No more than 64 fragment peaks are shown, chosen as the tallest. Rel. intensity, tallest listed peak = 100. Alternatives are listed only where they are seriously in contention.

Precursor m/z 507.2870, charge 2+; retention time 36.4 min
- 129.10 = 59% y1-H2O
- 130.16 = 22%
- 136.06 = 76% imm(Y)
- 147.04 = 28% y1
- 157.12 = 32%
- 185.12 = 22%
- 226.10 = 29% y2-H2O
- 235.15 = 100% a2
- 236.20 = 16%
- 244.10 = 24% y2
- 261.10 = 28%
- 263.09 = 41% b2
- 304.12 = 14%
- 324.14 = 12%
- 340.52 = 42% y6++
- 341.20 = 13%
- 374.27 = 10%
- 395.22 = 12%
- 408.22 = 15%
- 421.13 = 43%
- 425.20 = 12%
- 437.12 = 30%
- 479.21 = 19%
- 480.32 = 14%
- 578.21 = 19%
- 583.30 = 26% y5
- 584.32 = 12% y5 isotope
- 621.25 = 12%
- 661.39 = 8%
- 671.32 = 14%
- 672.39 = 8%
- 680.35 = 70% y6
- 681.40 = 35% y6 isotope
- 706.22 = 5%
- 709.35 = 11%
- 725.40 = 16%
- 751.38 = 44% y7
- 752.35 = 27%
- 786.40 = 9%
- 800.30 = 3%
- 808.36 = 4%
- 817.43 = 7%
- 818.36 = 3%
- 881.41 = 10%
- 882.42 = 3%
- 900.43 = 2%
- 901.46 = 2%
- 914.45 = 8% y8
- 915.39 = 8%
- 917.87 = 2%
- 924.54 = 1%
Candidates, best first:
1) VYAPPELPK, 99%
Mods: none
Chemical formula: C49H76N10O13
Monoisotopic mass: 1012.5593 Da
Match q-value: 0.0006

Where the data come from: Biological source: Xenopus laevis. Sample details: material: egg extract; extract: biotinylated H3.3 N-terminal tail peptide pull-down, streptavidin beads. Peptides were produced with trypsin as the protease. Note that the data were acquired on Orbitrap Fusion with HCD fragmentation. Low-resolution MS/MS; allow 0.5 m/z on fragment masses.